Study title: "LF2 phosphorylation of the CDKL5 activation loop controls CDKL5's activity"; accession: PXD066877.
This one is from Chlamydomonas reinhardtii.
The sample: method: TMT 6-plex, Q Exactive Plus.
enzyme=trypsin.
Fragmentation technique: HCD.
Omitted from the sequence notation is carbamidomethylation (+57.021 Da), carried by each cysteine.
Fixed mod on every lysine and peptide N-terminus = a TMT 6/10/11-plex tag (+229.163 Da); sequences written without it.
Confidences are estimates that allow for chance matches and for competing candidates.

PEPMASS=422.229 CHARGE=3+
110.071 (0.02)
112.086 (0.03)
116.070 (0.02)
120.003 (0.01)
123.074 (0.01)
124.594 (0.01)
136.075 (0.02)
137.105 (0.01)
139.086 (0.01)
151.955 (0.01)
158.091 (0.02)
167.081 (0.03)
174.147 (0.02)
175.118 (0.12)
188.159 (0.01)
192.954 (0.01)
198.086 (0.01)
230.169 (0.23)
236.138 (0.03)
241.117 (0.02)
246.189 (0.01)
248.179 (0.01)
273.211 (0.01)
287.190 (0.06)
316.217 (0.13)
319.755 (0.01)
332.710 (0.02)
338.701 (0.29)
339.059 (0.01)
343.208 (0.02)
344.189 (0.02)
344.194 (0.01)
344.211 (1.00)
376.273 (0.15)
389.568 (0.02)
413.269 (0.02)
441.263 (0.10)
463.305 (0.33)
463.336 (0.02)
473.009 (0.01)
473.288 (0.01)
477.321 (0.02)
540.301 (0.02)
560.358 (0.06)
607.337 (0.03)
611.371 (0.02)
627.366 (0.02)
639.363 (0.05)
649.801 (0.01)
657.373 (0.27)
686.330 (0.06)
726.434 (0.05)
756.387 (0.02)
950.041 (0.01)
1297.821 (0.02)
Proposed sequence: GGPPS(+79.97)PSK, probability 99%
Mods: phosphorylation on S5
Formula: C47[13C]8H92N11[15N]2O18P
Cleavages seen: 6 of 7
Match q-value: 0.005
From protein: Uncharacterized protein (CHLRE_12g538050v5, A0A2K3D5A7)
Protein positions: 12-19
Protein's organism: Chlamydomonas reinhardtii
Order not fixed by the main ion series: P4-S5
Peak annotations:
ion	m/z
y1	376.273
y2	463.305
y3	560.358
b1	287.190
b2	344.211
b3	441.263
y5-H3PO4	726.434
b5-H3PO4	607.337
a2	316.217
a3	413.269
parent-H3PO4+++	389.568
cleaved tag	230.169